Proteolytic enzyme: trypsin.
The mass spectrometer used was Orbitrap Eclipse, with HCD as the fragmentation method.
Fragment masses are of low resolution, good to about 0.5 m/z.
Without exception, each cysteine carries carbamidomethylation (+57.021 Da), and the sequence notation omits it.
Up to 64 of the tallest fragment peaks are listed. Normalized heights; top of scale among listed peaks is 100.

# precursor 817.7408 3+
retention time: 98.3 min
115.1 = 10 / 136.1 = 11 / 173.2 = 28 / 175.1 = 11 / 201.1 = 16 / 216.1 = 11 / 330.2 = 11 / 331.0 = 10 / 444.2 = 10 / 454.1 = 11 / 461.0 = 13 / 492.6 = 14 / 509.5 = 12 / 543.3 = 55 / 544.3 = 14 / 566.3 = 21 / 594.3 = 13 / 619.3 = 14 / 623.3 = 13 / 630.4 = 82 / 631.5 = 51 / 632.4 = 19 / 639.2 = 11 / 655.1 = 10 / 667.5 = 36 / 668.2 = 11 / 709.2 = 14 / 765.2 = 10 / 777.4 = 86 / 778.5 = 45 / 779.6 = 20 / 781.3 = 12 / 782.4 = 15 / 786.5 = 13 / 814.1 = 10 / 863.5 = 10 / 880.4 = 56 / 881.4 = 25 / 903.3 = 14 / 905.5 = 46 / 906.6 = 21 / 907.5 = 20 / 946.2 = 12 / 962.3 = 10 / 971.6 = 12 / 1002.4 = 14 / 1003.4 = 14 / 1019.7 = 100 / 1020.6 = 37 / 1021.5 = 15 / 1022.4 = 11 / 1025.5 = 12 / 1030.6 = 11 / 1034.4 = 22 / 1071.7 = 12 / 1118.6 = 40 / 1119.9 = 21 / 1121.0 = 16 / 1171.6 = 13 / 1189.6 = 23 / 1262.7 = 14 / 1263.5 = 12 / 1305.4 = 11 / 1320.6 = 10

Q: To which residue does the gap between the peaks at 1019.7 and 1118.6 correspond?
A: The gap is 98.9, which matches valine (V), residue mass 99.1.

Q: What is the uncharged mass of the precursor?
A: M = (m/z − 1.00728) × 3 = 2450.201 Da.

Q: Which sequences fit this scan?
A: AANCNLHVPGPMAVNQFSPSLAR
How sure: confident, 99%

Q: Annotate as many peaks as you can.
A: 175.1 is y1, 543.3 is y5, 630.4 is y6, 777.4 is y7, 905.5 is y8, 1019.7 is y9, 1118.6 is y10, 1189.6 is y11, 1320.6 is y12, 786.5 is y15(2+), 781.3 is b7, 880.4 is b8, 1034.4 is b10, 566.3 is b11(2+), 1262.7 is b12, 667.5 is b13(2+), 1171.6 is y11-18, 863.5 is b8-17, 946.2 is b18-18(2+), 115.1 is a2, 544.3 is y5 isotope, 778.5 is y7 isotope, 881.4 is b8 isotope, 906.6 is y8 isotope, 1020.6 is y9 isotope

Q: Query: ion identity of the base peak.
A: What appears at m/z 1019.7 is y9, namely the last 9 residues (NQFSPSLAR), charge 1+.